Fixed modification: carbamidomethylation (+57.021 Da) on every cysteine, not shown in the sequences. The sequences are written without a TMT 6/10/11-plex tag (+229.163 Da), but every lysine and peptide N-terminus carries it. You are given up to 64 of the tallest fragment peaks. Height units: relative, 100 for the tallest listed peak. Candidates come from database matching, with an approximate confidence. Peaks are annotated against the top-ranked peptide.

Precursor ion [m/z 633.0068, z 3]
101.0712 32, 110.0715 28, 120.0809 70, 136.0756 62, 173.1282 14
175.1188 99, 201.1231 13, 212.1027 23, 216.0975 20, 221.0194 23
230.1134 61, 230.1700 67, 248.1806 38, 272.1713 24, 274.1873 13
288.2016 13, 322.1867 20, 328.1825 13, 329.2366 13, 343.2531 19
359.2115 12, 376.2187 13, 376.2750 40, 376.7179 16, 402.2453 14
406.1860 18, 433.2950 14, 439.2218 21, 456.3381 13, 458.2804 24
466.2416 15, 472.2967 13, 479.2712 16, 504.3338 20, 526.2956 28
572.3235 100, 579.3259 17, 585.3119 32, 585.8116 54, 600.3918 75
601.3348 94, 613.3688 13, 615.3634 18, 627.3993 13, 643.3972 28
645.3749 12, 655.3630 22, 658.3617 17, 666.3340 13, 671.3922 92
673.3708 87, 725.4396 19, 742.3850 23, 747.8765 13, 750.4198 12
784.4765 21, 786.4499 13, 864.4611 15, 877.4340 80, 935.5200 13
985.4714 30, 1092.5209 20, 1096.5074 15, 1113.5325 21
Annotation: immonium Q 101.07; immonium Y 136.08; y1 175.12; tag ion 230.17; b1 359.21; b2 458.28; y3 466.24; b3 572.32; y4 579.33; a4 643.40; b4 671.39; y5 742.39; b5 784.48; y7 985.47; y8-NH3 1096.51; y8 1113.53
Interpretation: EVNVLQNEYLQYR
Confidence: 99%
Modifications: only the fixed ones; Formula: C82[13C]4H134N21[15N]O26; Theoretical neutral mass: 1895.9944 Da; Share of listed intensity explained: 34%; Bonds covered: 10 of 12; Measured neutral mass: 1895.999 Da

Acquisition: The origin of the sample is Oceanidesulfovibrio marinus. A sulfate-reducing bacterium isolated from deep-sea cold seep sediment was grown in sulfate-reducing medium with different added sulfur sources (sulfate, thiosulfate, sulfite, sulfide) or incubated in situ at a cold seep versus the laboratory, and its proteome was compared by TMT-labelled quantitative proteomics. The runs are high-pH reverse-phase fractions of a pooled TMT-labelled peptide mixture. Sample conditions: run type: fraction series; strain: CS1; material: cells. Protein digestion was performed with trypsin. Instrument and fragmentation method: Q Exactive Plus, HCD.